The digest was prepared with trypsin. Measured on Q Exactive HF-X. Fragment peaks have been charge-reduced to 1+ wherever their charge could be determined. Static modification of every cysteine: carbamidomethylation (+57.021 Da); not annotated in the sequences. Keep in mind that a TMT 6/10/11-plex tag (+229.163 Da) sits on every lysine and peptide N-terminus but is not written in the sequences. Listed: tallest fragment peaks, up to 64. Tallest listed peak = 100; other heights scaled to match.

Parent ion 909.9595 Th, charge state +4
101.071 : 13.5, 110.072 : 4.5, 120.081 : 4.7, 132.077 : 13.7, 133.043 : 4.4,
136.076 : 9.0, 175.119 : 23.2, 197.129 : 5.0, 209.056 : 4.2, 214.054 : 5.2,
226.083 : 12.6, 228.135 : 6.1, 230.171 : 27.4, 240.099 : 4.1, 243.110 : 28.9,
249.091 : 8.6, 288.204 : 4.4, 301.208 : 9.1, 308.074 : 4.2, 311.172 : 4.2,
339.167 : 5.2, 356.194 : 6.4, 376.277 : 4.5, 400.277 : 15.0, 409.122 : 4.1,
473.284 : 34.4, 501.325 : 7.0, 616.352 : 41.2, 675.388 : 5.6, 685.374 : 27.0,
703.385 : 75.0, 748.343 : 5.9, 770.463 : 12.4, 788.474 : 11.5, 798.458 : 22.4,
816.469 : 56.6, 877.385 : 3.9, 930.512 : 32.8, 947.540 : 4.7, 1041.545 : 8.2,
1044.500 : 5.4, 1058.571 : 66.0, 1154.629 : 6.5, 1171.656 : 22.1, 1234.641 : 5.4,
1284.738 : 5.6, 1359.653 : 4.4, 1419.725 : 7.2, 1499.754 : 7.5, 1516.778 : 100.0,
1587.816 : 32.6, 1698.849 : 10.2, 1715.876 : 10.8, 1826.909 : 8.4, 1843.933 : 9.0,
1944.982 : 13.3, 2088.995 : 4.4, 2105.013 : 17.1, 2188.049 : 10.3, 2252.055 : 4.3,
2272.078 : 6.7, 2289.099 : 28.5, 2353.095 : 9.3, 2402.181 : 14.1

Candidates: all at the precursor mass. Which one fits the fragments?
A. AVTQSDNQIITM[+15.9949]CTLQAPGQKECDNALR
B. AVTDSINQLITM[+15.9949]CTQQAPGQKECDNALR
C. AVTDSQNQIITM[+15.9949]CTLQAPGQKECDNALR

Which one? B, AVTDSINQLITM[+15.9949]CTQQAPGQKECDNALR. Matched b and y ions: 13 for A, 25 for B and 15 for C.

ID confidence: 0.99
Marked peaks: {"1516.778": "y11", "703.385": "b5", "1058.571": "b8", "816.469": "b6", "616.352": "b4", "473.284": "y4", "930.512": "b7", "1587.816": "y12", "243.110": "internal NQ", "2289.099": "y18-CH4SO", "230.171": "intact tag", "685.374": "b5-H2O", "175.119": "y1", "798.458": "b6-H2O", "1171.656": "b9", "2105.013": "y16", "400.277": "b2", "2402.181": "y19-CH4SO", "101.071": "Imm-Q", "1944.982": "y15", "788.474": "a6", "1715.876": "y13", "2188.049": "y17-CH4SO", "1698.849": "y13-NH3", "2353.095": "y18", "301.208": "b1", "1843.933": "y14", "249.091": "internal TM[+15.9949]", "1826.909": "y14-NH3", "1041.545": "b8-NH3", "1499.754": "y11-NH3", "1419.725": "y10", "501.325": "b3", "1154.629": "b9-NH3", "356.194": "internal INQ", "228.135": "internal IN", "748.343": "y6", "1284.738": "b10", "675.388": "a5", "1234.641": "y8", "1044.500": "y16-NH3++", "133.043": "Imm-C(cam)", "288.204": "y2", "2252.055": "y17", "308.074": "internal M[+15.9949]C", "409.122": "internal TM[+15.9949]C", "877.385": "y7"}